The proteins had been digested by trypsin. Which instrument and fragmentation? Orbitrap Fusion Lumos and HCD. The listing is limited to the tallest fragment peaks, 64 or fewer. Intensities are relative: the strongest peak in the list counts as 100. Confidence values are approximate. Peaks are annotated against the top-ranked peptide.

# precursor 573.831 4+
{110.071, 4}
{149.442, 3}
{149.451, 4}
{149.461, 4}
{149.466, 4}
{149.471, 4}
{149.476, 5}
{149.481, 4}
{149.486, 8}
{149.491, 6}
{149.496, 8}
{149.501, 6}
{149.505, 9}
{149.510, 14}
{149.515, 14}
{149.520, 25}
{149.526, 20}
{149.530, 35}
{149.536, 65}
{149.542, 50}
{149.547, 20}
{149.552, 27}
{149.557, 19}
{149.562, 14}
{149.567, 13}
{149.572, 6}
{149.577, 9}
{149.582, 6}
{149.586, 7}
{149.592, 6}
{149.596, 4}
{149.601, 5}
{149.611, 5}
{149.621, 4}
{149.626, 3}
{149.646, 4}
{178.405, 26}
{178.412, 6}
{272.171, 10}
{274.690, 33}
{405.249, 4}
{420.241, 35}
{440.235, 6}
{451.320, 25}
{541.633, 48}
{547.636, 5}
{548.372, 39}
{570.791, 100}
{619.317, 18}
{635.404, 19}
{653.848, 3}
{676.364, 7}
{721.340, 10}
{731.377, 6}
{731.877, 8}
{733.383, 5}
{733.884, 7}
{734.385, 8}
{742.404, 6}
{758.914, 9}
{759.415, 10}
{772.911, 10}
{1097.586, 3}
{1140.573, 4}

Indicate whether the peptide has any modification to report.
Yes, record a TMTpro tag on the N-terminus and a TMTpro tag on K16.

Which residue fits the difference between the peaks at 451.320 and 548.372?
Gap of 97.052 observed, consistent with residue mass 97.053 for proline (P).

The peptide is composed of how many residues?
Number of residues: 16.

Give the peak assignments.
110.071 = immonium H | 274.690 = y2^2 | 405.249 = int PPPL | 420.241 = b1 | 440.235 = b5^2 | 451.320 = y1 | 548.372 = y2 | 570.791 = b8^2 | 619.317 = b9^2 | 635.404 = y3 | 742.404 = b4 | 772.911 = b12^2 | 1140.573 = b8

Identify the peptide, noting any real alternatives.
[TMTpro]-DPPQHFGGPPPLISPK[TMTpro] 0.99

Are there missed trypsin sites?
No missed cleavages.